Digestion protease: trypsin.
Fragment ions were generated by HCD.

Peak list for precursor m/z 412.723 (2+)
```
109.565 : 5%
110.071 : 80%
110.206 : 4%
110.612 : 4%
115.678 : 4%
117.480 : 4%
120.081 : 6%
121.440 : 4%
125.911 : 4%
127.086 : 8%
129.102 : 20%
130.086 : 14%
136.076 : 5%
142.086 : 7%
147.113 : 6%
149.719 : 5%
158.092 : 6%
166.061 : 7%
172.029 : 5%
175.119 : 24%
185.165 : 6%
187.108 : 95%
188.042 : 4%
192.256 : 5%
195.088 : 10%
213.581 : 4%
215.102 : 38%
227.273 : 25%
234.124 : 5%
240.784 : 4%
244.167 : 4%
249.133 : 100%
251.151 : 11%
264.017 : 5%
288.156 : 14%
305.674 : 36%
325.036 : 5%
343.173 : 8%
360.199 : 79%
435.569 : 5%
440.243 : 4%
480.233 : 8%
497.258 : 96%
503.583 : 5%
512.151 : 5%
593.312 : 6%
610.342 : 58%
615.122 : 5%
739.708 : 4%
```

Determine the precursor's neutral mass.
823.431 Da, the result of (m/z minus 1.00728) times 2.

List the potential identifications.
DVLHGQR
Probability: 95%
Other contenders: none

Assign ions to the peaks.
249.133	y(4)(2+)
497.258	y(4)
187.108	a(2)
110.071	immonium H
360.199	y(3)
610.342	y(5)
215.102	b(2)
305.674	y(5)(2+)
175.119	y(1)
251.151	LH internal
195.088	HG internal
480.233	y(4)-NH3
343.173	y(3)-NH3
593.312	y(5)-NH3
158.092	y(1)-NH3

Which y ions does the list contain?
y1, y3, y4 and y5.